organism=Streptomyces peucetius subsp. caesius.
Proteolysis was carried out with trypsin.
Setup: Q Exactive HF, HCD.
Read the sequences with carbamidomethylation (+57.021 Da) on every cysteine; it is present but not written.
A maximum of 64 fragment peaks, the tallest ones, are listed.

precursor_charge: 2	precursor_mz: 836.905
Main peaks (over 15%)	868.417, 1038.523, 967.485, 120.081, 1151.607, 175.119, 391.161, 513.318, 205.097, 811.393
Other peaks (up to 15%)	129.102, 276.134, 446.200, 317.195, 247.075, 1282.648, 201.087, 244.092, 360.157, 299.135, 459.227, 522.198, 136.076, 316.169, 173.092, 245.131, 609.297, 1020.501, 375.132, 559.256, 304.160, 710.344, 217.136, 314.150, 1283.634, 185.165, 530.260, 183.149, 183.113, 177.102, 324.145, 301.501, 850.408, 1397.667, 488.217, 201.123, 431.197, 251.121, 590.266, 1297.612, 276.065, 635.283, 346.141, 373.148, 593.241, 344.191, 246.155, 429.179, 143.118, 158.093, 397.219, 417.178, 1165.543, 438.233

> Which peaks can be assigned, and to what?
m/z 175.119: y_1+
m/z 246.155: y_2+
m/z 317.195: y_3+
m/z 609.297: y_5+
m/z 710.344: y_6+
m/z 811.393: y_7+
m/z 868.417: y_8+
m/z 967.485: y_9+
m/z 1038.523: y_10+
m/z 1151.607: y_11+
m/z 1282.648: y_12+
m/z 1397.667: y_13+
m/z 205.097: b_2+
m/z 276.134: b_3+
m/z 391.161: b_4+
m/z 522.198: b_5+
m/z 635.283: b_6+
m/z 158.093: y_1-NH3+
m/z 850.408: y_8-H2O+
m/z 1020.501: y_10-H2O+
m/z 373.148: b_4-H2O+
m/z 177.102: a_2+
m/z 173.092: int. EA-CO
m/z 201.087: int. EA
m/z 217.136: int. ML-CO
m/z 244.092: int. GAD
m/z 245.131: int. ML
m/z 247.075: int. DM
m/z 316.169: int. MLA
m/z 360.157: int. DML
m/z 375.132: int. GADM
m/z 431.197: int. ADML
m/z 120.081: immonium F
m/z 136.076: immonium Y

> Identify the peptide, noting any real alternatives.
FGADMLAVGTTYEAAR
Certainty: firm, 99%

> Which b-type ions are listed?
b2, b3, b4, b5 and b6.